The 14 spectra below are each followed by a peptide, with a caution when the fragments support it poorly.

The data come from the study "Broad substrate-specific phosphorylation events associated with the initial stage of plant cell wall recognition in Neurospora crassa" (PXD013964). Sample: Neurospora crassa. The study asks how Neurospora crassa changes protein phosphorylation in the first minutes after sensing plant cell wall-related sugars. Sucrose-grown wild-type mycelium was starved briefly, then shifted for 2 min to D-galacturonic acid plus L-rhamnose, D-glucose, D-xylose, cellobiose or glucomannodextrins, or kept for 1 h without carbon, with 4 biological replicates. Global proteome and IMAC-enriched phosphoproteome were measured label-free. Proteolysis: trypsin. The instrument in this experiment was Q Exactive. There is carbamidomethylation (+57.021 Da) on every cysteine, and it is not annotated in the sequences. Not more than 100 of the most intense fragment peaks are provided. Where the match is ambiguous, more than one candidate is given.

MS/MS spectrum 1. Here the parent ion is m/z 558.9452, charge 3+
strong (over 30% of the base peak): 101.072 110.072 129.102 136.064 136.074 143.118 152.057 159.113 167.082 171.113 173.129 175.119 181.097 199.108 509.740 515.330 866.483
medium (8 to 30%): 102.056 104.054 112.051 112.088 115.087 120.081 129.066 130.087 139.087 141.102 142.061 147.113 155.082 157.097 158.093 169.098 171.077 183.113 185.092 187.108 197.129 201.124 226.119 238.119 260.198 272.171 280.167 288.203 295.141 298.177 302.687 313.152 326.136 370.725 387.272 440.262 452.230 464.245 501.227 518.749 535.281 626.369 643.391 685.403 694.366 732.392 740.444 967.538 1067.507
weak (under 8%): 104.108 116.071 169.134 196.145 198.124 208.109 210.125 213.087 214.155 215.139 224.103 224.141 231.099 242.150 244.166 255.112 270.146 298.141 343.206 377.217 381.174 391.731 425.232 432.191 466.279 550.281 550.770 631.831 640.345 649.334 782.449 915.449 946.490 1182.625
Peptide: PTVPSQTGS[+79.9663]PQQVIR (fairly confident) / PTVPSQT[+79.9663]GSPQQVIR (doubtful)
PTMs: phosphorylation on S9
Mass error: -0.0 ppm
Intensity explained: 33%
Source protein: Uncharacterized protein (NCU03174, V5IR01)
Peaks accounted for for the first candidate: 101.072 is Q immonium, 112.088 is R-NH3 immonium, 158.093 is y(1)-NH3, 171.113 is a(2), 175.119 is y(1), 181.097 is b(2)-H2O, 199.108 is b(2), 280.167 is b(3)-H2O, 288.203 is y(2), 295.141 is int(PSQ-H2O), 298.177 is b(3), 313.152 is int(PSQ), 370.725 is y(6) 2+, 377.217 is b(4)-H2O, 387.272 is y(3), 515.330 is y(4), 626.369 is y(5)-NH3, 640.345 is y(12)-H3PO4 2+, 643.391 is y(5), 740.444 is y(6), 866.483 is y(8)-H3PO4, 967.538 is y(9)-H3PO4, 1182.625 is y(11)-H3PO4

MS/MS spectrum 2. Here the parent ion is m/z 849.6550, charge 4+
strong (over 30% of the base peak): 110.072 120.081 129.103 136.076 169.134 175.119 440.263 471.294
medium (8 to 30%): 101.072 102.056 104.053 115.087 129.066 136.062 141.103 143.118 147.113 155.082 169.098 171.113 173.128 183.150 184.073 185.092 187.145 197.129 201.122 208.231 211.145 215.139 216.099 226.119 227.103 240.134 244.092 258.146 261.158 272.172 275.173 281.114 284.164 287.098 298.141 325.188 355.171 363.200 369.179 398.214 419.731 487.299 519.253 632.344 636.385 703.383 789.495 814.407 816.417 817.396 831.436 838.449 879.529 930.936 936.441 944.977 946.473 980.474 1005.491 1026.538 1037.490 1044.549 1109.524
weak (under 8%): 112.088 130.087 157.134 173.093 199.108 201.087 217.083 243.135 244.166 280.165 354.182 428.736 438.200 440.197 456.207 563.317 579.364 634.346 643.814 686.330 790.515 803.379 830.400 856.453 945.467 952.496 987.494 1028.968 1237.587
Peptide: QDGTRPQTPM[+15.9949]RPGTSSFVNPVSTPQGS[+79.9663]PSKR at M+2 (leaning) / QDGTRPQTPM[+15.9949]RPGTSSFVNPVS[+79.9663]TPQGSPSKR at M+2 (doubtful)
Peaks accounted for for the first candidate: 101.072 is a(1), 104.053 is M immonium, 112.088 is R-NH3 immonium, 120.081 is F immonium, 175.119 is y(1), 216.099 is a(2), 244.092 is b(2), 419.731 is y(8)-H3PO4 2+, 487.299 is y(4), 838.449 is y(8)-H3PO4, 930.936 is b(17) 2+, 936.441 is y(8), 980.474 is b(18) 2+, 1026.538 is y(10)-H3PO4, 1028.968 is b(19)-NH3 2+, 1037.490 is y(9)

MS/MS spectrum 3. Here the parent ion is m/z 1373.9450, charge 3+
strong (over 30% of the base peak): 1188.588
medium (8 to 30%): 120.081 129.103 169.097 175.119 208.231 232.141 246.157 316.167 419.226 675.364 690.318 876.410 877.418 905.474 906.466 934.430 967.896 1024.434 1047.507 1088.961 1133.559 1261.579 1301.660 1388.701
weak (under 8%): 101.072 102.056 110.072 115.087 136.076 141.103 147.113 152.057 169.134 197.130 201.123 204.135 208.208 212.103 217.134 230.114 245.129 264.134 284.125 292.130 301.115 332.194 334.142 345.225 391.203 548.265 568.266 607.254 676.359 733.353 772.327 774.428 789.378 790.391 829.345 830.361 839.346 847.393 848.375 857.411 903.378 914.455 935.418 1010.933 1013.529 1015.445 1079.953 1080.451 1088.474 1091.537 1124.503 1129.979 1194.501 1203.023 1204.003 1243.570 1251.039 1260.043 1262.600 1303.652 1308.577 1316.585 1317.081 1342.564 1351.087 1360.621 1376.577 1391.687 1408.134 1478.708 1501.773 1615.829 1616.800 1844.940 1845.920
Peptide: S[+79.9663]DSDAASRGPPTHDENGEEIQTQNISIPADMVGCIIGR at M+2 (doubtful) / SDS[+79.9663]DAASRGPPTHDENGEEIQTQNISIPADMVGCIIGR at M+2 (doubtful) / SDSDAAS[+79.9663]RGPPTHDENGEEIQTQNISIPADMVGCIIGR at M+2 (doubtful)
Source protein: KH domain RNA-binding protein (NCU06251, U9W326)
Peaks accounted for for the first candidate: 101.072 is Q immonium, 102.056 is E immonium, 110.072 is H immonium, 141.103 is int(PA-CO), 169.097 is int(PA), 175.119 is y(1), 201.123 is int(IS), 212.103 is int(QT-H2O), 230.114 is int(QT), 232.141 is y(2), 284.125 is int(PAD), 301.115 is int(ENG), 345.225 is y(3), 675.364 is y(6), 772.327 is b(8)-H3PO4, 774.428 is y(7), 829.345 is b(9)-H3PO4, 903.378 is b(18)-H3PO4 2+, 905.474 is y(8), 914.455 is y(17)-NH3 2+, 967.896 is b(19)-H3PO4 2+, 1024.434 is b(20)-H3PO4 2+, 1088.474 is b(21)-H3PO4 2+, 1091.537 is y(10), 1124.503 is b(12)-H3PO4, 1188.588 is y(11), 1203.023 is b(23)-H3PO4 2+, 1260.043 is b(24)-H3PO4 2+, 1301.660 is y(12), 1316.585 is b(25)-H3PO4 2+, 1317.081 is b(25)-H3PO4 2+ isotope, 1376.577 is b(14)-H3PO4, 1388.701 is y(13), 1501.773 is y(14), 1615.829 is y(15), 1844.940 is y(17)

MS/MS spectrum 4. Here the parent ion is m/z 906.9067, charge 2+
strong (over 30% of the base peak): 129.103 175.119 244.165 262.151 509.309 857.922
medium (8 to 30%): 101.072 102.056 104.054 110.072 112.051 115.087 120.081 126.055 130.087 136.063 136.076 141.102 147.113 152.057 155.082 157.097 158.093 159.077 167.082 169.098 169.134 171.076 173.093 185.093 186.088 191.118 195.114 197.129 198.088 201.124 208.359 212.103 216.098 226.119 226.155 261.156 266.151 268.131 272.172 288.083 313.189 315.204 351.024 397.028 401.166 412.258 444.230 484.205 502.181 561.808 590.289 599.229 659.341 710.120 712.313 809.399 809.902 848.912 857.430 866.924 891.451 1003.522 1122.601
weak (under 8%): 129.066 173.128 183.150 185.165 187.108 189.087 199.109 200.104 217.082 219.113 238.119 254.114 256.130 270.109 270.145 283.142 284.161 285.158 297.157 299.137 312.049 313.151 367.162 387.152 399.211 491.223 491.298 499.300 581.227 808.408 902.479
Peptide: PPSSDDITSGVSKMS[+79.9663]PK (fairly confident)
PTMs: phosphorylation on S15
Mass error: -1.3 ppm
Intensity explained: 23%
Source protein: Ubiquitin-like protein smt3 (NCU05262, Q7S8C3)
Cleavage: one end was not made by the enzyme
Peaks accounted for: 104.054 is M immonium, 129.103 is y(1)-H2O, 130.087 is y(1)-NH3, 147.113 is y(1), 195.114 is b(2), 226.155 is y(2)-H2O, 244.165 is y(2), 313.189 is y(3)-H3PO4, 444.230 is y(4)-H3PO4, 484.205 is b(5), 581.227 is b(6)-H2O, 599.229 is b(6), 712.313 is b(7), 809.399 is y(16)-H3PO4 2+, 809.902 is y(16)-H3PO4 2+ isotope, 857.922 is p-H3PO4 2+, 902.479 is y(9)-H3PO4, 1003.522 is y(10)-H3PO4

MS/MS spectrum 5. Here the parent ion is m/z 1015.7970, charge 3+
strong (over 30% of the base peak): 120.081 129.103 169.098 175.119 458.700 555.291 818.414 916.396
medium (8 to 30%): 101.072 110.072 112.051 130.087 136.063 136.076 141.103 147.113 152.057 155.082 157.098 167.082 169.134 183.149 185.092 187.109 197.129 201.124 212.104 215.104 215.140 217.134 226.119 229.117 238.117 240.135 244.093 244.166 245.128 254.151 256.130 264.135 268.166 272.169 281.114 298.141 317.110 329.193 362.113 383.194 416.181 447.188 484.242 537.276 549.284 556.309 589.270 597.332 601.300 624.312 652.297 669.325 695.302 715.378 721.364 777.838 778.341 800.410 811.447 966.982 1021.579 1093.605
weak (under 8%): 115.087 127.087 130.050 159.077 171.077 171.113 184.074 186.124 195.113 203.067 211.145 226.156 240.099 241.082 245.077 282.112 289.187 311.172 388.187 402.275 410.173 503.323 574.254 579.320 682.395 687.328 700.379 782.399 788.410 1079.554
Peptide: DSNVGTIIIDSPAVDQGPFSDPPS[+79.9663]PPADR at M+1 (tentative) / DSNVGTIIIDSPAVDQ[+0.9840]GPFSDPPS[+79.9663]PPADR (doubtful)
Source protein: Membrane anchor Opy2 N-terminal domain-containing protein (NCU03613, Q7S7V1)
Peaks accounted for for the first candidate: 101.072 is Q immonium, 120.081 is F immonium, 175.119 is y(1), 203.067 is b(2), 238.117 is int(SPA-H2O), 256.130 is int(SPA), 268.166 is int(PAV), 317.110 is b(3), 362.113 is int(PPS[+79.9663]), 383.194 is int(PAVD), 410.173 is y(7) 2+, 416.181 is b(4), 447.188 is int(PFSD), 458.700 is y(8) 2+, 537.276 is y(5)-H2O, 555.291 is y(5), 574.254 is b(6), 624.312 is y(6)-H3PO4, 669.325 is b(7)-H2O, 687.328 is b(7), 721.364 is y(7)-H3PO4, 782.399 is b(8)-H2O, 800.410 is b(8), 818.414 is y(8)-H3PO4, 916.396 is y(8)

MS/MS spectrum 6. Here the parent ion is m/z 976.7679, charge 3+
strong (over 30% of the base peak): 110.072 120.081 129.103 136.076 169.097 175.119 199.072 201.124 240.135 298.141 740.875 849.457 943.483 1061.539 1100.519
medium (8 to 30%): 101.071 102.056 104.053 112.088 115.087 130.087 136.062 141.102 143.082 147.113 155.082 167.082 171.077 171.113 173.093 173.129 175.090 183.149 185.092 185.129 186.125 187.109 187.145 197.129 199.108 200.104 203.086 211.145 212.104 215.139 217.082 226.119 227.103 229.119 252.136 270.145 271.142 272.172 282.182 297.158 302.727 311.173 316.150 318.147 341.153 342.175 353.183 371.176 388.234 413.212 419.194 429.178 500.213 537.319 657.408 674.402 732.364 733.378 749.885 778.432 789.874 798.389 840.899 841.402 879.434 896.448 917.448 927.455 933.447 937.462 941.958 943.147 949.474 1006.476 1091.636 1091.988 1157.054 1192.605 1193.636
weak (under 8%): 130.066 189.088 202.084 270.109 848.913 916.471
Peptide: ESVMALGMEWT[+79.9663]N[+0.9840]GRHSPDAFANLSAR (leaning)
Peaks accounted for: 102.056 is a(1), 104.053 is M immonium, 110.072 is H immonium, 112.088 is R-NH3 immonium, 120.081 is F immonium, 175.119 is y(1), 189.088 is a(2), 199.072 is b(2)-H2O, 217.082 is b(2), 298.141 is b(3)-H2O, 316.150 is b(3), 318.147 is int(SVM), 429.178 is b(4)-H2O, 500.213 is b(5)-H2O, 740.875 is y(14)-H2O 2+, 749.885 is y(14) 2+, 798.389 is y(15)-H2O 2+, 848.913 is y(16)-H3PO4 2+, 849.457 is y(8), 941.958 is y(17)-H3PO4 2+, 1006.476 is y(18)-H3PO4 2+, 1061.539 is y(10), 1157.054 is y(21)-H3PO4 2+

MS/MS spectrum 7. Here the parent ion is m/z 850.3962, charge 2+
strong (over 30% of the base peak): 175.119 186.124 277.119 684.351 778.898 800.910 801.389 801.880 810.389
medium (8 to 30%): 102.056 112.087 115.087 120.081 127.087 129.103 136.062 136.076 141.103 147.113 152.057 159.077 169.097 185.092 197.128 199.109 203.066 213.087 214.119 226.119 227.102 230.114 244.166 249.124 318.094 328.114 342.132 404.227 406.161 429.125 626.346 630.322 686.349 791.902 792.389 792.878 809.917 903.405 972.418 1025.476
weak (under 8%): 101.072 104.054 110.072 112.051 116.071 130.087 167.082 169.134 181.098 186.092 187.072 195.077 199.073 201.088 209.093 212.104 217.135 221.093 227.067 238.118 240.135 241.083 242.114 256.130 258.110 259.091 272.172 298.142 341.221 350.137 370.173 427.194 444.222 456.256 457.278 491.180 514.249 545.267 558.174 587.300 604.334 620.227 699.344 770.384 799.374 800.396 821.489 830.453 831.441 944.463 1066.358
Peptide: YGEAPVRTS[+79.9663]LTGPDR at M+1 (tentative) / YGEAPVRT[+79.9663]SLTGPDR at M+1 (doubtful)
Peaks accounted for for the first candidate: 102.056 is E immonium, 112.087 is R-NH3 immonium, 136.076 is Y immonium, 175.119 is y(1), 221.093 is b(2), 350.137 is b(3), 370.173 is y(3)-NH3, 427.194 is y(4)-NH3, 444.222 is y(4), 545.267 is y(5), 626.346 is y(12)-H3PO4 2+, 800.910 is p-H3PO4 2+

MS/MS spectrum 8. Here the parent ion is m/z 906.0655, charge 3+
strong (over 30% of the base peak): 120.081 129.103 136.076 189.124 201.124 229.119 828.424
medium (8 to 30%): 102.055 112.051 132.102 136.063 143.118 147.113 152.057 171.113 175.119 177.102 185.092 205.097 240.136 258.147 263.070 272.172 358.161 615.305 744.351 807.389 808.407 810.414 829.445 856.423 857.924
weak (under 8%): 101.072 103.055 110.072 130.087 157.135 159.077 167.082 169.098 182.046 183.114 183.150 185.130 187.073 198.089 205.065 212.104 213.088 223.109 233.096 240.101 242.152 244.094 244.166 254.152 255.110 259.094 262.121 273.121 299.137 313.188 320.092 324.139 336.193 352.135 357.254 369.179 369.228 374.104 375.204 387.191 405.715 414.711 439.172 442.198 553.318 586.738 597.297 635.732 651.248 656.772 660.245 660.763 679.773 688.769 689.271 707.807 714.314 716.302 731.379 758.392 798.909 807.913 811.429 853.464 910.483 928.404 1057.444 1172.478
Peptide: DPSAASNASSLTGDAY[+79.9663]LADPPSAVSDR at M+1 (doubtful)
Peaks accounted for: 136.076 is Y immonium, 175.119 is y(1), 185.092 is a(2), 213.088 is b(2), 273.121 is y(2)-NH3, 405.715 is y(8)-H2O 2+, 414.711 is y(8) 2+, 442.198 is b(5), 714.314 is b(8), 731.379 is y(7), 810.414 is y(8)-H2O, 828.424 is y(8)

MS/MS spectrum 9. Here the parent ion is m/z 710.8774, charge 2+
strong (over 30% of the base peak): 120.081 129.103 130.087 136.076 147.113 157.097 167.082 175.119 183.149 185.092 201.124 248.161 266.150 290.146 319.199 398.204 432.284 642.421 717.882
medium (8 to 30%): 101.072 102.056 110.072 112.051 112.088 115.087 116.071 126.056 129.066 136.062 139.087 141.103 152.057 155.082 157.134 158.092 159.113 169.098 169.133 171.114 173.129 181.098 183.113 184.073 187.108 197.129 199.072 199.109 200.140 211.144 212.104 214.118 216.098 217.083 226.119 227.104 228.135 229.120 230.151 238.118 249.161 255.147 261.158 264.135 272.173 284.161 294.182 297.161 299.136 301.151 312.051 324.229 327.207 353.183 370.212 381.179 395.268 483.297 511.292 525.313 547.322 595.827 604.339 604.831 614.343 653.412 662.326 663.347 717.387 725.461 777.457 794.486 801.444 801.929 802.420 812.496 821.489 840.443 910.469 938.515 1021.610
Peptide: PSVNIST[+79.9663]PILATK (fairly confident) / PSVNIS[+79.9663]TPILATK (doubtful)
PTMs: phosphorylation on T7
Mass error: +2.0 ppm
Intensity explained: 37%
Source protein: Transcriptional co-activator (NCU04320, Q7S7L0)
Peaks accounted for for the first candidate: 129.103 is y(1)-H2O, 130.087 is y(1)-NH3, 147.113 is y(1), 157.097 is a(2), 167.082 is b(2)-H2O, 185.092 is b(2), 230.151 is y(2)-H2O, 248.161 is y(2), 266.150 is b(3)-H2O, 284.161 is b(3), 301.151 is int(SVN), 319.199 is y(3), 324.229 is int(PIL), 370.212 is a(4), 381.179 is b(4)-NH3, 395.268 is int(PILA), 398.204 is b(4), 432.284 is y(4), 483.297 is a(5), 511.292 is b(5), 642.421 is y(6), 725.461 is y(7)-H3PO4, 812.496 is y(8)-H3PO4, 910.469 is y(8)

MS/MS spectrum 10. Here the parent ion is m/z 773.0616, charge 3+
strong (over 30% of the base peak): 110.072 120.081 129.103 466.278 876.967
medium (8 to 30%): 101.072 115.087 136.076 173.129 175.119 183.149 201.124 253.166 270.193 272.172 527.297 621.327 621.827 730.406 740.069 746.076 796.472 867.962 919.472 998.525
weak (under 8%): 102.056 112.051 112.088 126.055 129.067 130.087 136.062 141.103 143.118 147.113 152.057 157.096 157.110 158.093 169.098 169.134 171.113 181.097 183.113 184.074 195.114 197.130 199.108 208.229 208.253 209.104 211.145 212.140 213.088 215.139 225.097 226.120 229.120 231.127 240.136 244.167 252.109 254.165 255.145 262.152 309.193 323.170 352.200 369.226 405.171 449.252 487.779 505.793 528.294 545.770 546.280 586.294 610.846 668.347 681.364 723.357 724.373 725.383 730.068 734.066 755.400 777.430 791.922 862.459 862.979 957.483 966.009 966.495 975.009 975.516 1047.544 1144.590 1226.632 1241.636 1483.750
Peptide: IRPSKVDSDLDSIRST[+79.9663]PPPR at M+1 (fairly confident) / IRPSKVDSDLDSIRS[+79.9663]TPPPR at M+1 (doubtful)
PTMs: phosphorylation on T16
Intensity explained: 40%
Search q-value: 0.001
Source protein: INO80 chromatin remodeling complex (NCU01362, Q1K6N4)
Peaks accounted for for the first candidate: 112.088 is R-NH3 immonium, 157.110 is y(1)-H2O, 158.093 is y(1)-NH3, 175.119 is y(1), 253.166 is b(2)-NH3, 255.145 is y(2)-NH3, 270.193 is b(2), 272.172 is y(2), 352.200 is y(3)-NH3, 369.226 is y(3), 449.252 is y(4)-NH3, 466.278 is y(4), 545.770 is y(9) 2+, 610.846 is y(11)-H3PO4 2+, 668.347 is y(12)-H3PO4 2+, 740.069 is p-H3PO4 3+, 791.922 is b(14) 2+, 796.472 is b(7), 876.967 is b(16)-H3PO4 2+, 975.009 is y(18)-H3PO4 2+, 975.516 is y(18)-H3PO4 2+ isotope, 998.525 is b(9), 1226.632 is b(11)

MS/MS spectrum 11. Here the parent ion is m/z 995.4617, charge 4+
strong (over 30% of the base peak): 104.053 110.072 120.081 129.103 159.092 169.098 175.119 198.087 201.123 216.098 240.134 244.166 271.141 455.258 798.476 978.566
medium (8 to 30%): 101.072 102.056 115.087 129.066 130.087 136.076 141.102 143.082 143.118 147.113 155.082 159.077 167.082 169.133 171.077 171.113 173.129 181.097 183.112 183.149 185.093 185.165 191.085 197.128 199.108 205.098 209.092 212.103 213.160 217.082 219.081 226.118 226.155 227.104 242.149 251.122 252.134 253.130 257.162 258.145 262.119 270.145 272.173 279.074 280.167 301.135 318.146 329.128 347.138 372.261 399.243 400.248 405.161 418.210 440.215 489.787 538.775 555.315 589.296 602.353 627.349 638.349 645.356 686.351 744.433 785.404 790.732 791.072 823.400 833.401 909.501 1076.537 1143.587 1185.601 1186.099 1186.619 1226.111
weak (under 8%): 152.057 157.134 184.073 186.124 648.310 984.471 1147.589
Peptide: GASMFGSGFGLSLSEPAAAETKDEAMESAAPT[+79.9663]PVTEKPK at M+2 (fairly confident)
PTMs: phosphorylation on T32
Intensity explained: 44%
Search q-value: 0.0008
Source protein: Nucleoporin Nup159/Nup146 N-terminal domain-containing protein (NCU08604, Q7SDF8)
Peaks accounted for: 101.072 is a(2), 102.056 is E immonium, 104.053 is M immonium, 120.081 is F immonium, 129.066 is b(2), 129.103 is y(1)-H2O, 130.087 is y(1)-NH3, 147.113 is y(1), 198.087 is b(3)-H2O, 216.098 is b(3), 226.155 is y(2)-H2O, 240.134 is int(PAA), 242.149 is y(4)-H2O 2+, 244.166 is y(2), 258.145 is int(GLS), 262.119 is int(GFG), 329.128 is b(4)-H2O, 347.138 is b(4), 372.261 is y(3), 440.215 is int(PAAAE), 489.787 is y(9)-H3PO4 2+, 538.775 is y(9) 2+, 555.315 is int(PVTEK), 602.353 is y(5), 798.476 is y(7), 978.566 is y(9)-H3PO4, 1076.537 is y(9), 1147.589 is y(10), 1226.111 is y(24)-H3PO4 2+

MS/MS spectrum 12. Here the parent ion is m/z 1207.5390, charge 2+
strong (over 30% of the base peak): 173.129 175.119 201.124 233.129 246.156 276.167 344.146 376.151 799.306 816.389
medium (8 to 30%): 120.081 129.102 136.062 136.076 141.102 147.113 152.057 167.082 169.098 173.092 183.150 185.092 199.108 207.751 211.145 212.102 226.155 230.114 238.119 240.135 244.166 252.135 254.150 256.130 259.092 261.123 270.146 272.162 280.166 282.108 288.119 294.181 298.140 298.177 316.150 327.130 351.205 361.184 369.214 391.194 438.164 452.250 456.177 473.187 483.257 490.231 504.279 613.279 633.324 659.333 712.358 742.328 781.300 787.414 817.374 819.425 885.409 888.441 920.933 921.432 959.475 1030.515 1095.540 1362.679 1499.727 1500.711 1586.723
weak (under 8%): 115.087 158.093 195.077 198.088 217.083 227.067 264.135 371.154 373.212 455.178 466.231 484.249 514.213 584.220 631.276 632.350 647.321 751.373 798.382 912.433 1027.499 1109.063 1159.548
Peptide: SIATPLSANPTS[+79.9663]PIS[+79.9663]PTQEDAR at M+1 (leaning) / SIATPLSANPT[+79.9663]SPIS[+79.9663]PTQEDAR at M+1 (doubtful)
Source protein: HTH CENPB-type domain-containing protein (NCU00392, Q7RYR8)
Peaks accounted for for the first candidate: 158.093 is y(1)-NH3, 173.129 is a(2), 175.119 is y(1), 201.124 is b(2), 244.166 is a(3), 246.156 is y(2), 252.135 is int(ATP-H2O), 254.150 is b(3)-H2O, 270.146 is int(ATP), 272.162 is b(3), 280.166 is int(PLS-H2O), 298.177 is int(PLS), 361.184 is y(3), 369.214 is int(PLSA), 373.212 is b(4), 452.250 is b(5)-H2O, 483.257 is int(PLSAN), 490.231 is y(4), 798.382 is y(7)-H2O, 816.389 is y(7), 885.409 is y(8)-H3PO4, 1095.540 is y(10)-H3PO4, 1499.727 is b(15)-H3PO4

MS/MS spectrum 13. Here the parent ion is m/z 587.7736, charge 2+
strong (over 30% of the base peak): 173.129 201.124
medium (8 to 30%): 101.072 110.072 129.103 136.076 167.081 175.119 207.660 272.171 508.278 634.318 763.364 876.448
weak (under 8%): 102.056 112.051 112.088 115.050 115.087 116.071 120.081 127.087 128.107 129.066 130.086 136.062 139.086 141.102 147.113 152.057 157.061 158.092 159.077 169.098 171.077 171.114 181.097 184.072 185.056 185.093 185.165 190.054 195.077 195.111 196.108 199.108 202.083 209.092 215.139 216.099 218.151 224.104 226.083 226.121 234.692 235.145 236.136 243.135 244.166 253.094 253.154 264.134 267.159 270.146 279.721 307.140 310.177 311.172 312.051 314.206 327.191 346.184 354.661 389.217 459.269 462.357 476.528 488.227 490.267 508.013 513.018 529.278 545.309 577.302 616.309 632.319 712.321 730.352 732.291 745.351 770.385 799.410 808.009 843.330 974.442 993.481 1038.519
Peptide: TVIEGS[+79.9663]PTYK (confident)
PTMs: phosphorylation on S6
Mass error: +0.7 ppm
Intensity explained: 55%
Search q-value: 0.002
Source protein: Transcription factor MST12 (pp-1, Q1K623)
Cleavage: one end was not made by the enzyme
Peaks accounted for: 102.056 is E immonium, 129.103 is y(1)-H2O, 130.086 is y(1)-NH3, 136.076 is Y immonium, 147.113 is y(1), 171.114 is int(PT-CO), 173.129 is a(2), 181.097 is int(PT-H2O), 199.108 is int(PT), 201.124 is b(2), 215.139 is int(IE-CO), 243.135 is int(IE), 310.177 is y(2), 314.206 is b(3), 490.267 is y(4)-H2O, 508.278 is y(4), 577.302 is y(5)-H3PO4, 634.318 is y(6)-H3PO4, 732.291 is y(6), 763.364 is y(7)-H3PO4, 843.330 is y(7)-H2O, 876.448 is y(8)-H3PO4

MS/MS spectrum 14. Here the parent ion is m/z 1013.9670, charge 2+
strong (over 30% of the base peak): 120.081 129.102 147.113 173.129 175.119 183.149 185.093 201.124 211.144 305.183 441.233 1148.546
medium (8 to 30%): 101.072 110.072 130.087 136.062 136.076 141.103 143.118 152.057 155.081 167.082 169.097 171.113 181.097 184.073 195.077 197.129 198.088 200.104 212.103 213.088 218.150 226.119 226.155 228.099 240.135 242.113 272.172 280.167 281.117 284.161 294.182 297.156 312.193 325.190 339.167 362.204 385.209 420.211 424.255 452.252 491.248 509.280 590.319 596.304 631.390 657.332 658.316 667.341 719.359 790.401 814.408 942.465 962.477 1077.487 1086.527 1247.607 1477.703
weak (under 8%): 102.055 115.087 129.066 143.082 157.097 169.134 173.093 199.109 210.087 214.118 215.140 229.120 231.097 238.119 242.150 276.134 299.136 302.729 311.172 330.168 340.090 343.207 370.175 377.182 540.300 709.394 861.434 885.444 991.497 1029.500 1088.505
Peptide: SAT[+79.9663]PITEVADTAAEVADSAK (leaning) / S[+79.9663]ATPITEVADTAAEVADSAK (doubtful)
Source protein: AMP-activated protein kinase glycogen-binding domain-containing protein (NCU06247, Q7SBR0)
Peaks accounted for for the first candidate: 102.055 is E immonium, 129.102 is y(1)-H2O, 130.087 is y(1)-NH3, 147.113 is y(1), 201.124 is y(2)-NH3, 218.150 is y(2), 242.113 is b(3)-H3PO4, 294.182 is int(PIT-H2O), 305.183 is y(3), 312.193 is int(PIT), 330.168 is int(TEV), 339.167 is b(4)-H3PO4, 340.090 is b(3), 420.211 is y(4), 441.233 is int(PITE), 452.252 is b(5)-H3PO4, 491.248 is y(5), 540.300 is int(PITEV), 590.319 is y(6), 719.359 is y(7), 790.401 is y(8), 861.434 is y(9), 962.477 is y(10), 1148.546 is y(12), 1247.607 is y(13), 1477.703 is y(15)